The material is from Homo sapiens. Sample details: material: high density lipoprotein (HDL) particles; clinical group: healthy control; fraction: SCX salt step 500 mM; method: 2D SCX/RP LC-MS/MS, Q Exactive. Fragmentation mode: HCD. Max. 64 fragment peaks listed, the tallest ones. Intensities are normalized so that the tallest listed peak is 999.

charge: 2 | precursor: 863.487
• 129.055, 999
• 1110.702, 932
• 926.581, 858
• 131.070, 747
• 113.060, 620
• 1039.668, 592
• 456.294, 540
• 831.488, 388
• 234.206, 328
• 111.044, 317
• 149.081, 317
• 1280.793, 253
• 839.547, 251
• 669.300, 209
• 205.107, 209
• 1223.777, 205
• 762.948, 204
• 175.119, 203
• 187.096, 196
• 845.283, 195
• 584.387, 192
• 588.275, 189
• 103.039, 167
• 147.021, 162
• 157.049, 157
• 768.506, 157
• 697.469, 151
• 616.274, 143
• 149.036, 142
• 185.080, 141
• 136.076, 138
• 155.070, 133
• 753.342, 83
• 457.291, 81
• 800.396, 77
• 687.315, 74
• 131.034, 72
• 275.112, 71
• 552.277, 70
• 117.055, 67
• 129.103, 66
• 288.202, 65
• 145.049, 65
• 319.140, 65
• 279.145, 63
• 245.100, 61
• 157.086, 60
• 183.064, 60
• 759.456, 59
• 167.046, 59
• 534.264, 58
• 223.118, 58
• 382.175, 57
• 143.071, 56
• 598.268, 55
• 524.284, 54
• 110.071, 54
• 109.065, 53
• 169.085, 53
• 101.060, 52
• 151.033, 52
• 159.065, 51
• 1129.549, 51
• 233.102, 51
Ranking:
1) SGGPM[+15.9949]GLAISAALKPALR: 0.99
Mods: oxidation on M5; Elemental formula: C75H132N22O22S; Calculated mass: 1724.9607 Da; Matched intensity: 46%; Protein: Apolipoprotein F (APOF, Q13790); Location: 233-250; Precursor neutral mass: 1724.959 Da
Explained peaks:
175.119	y1
288.202	y2
382.175	b5-CH4SO
456.294	y4
552.277	b7-CH4SO
584.387	y5
598.268	b7-H2O
616.274	b7
669.300	b8-H2O
687.315	b8
697.469	y6
762.948	y15²⁺
768.506	y7
800.396	b9
831.488	precursor-CH4SO²⁺
839.547	y8
926.581	y9
1039.668	y10
1110.702	y11
1223.777	y12
1280.793	y13